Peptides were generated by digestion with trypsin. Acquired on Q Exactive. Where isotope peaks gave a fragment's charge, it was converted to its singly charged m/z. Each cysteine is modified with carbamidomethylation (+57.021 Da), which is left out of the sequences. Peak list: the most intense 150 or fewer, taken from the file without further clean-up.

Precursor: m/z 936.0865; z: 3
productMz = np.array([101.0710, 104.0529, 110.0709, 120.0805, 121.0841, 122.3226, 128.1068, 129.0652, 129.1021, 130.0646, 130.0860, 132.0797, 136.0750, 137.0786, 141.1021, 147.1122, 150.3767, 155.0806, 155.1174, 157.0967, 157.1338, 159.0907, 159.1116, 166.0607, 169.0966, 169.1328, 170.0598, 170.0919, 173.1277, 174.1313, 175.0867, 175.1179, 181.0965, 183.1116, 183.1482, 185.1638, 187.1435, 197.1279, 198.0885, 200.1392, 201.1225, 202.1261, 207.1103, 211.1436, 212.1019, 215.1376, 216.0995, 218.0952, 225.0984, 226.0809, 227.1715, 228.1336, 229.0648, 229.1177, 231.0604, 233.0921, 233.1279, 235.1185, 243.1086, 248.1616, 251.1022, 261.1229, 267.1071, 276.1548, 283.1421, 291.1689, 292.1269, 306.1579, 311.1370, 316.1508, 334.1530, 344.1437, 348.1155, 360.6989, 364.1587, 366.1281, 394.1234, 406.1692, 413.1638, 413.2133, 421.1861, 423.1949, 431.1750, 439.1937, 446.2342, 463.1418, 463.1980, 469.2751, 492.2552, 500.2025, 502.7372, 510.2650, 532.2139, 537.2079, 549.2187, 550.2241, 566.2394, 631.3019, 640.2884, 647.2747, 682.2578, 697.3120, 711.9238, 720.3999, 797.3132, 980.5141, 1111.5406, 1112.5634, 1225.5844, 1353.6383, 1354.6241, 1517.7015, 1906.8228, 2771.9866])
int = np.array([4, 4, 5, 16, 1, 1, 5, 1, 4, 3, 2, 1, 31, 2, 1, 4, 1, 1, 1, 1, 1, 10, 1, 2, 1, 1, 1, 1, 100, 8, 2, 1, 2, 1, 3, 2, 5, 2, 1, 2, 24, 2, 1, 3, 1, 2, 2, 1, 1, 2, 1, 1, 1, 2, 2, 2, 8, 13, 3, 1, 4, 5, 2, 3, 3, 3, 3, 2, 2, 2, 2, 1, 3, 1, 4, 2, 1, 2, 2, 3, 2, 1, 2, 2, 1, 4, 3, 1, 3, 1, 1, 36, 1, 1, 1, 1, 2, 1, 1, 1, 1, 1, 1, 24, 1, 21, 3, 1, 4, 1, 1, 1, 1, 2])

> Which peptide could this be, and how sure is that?
SLDDYSFWEFYQNMPYPLPHEK
Reliability: 99%
Lower-ranked matches: none

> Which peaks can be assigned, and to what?
147.1122 y1 | 276.1548 y2 | 413.2133 y3 | 207.1103 y3 2+ | 510.2650 y4 | 720.3999 y6 | 360.6989 y6 2+ | 980.5141 y8 | 1225.5844 y10 | 1353.6383 y11 | 201.1225 b2 | 316.1508 b3 | 431.1750 b4 | 129.1021 y1-H2O | 130.0860 y1-NH3 | 492.2552 y4-H2O | 183.1116 b2-H2O | 413.1638 b4-H2O | 173.1277 a2 | 183.1482 internal PL-CO | 211.1436 internal PL | 229.1177 internal LD | 231.0604 internal DD | 233.0921 internal YS-H2O | 233.1279 internal PY-CO | 235.1185 internal PH | 243.1086 internal QN | 251.1022 internal YS | 261.1229 internal PY | 267.1071 internal HE | 283.1421 internal FY-CO | 292.1269 internal YQ | 306.1579 internal FW-CO | 311.1370 internal FY | 334.1530 internal FW | 344.1437 internal LDD | 348.1155 internal DYS-H2O | 364.1587 internal PHE | 366.1281 internal DYS | 394.1234 internal DDY | 406.1692 internal YQN | 421.1861 internal SFW | 439.1937 internal FYQ | 463.1980 internal FWE | 537.2079 internal YQNM | 550.2241 internal SFWE | 101.0710 Q immonium | 104.0529 M immonium | 110.0709 H immonium | 120.0805 F immonium | 136.0750 Y immonium | 159.0907 W immonium | 121.0841 F immonium M+1 | 137.0786 Y immonium M+1 | 174.1313 a2 M+1 | 202.1261 b2 M+1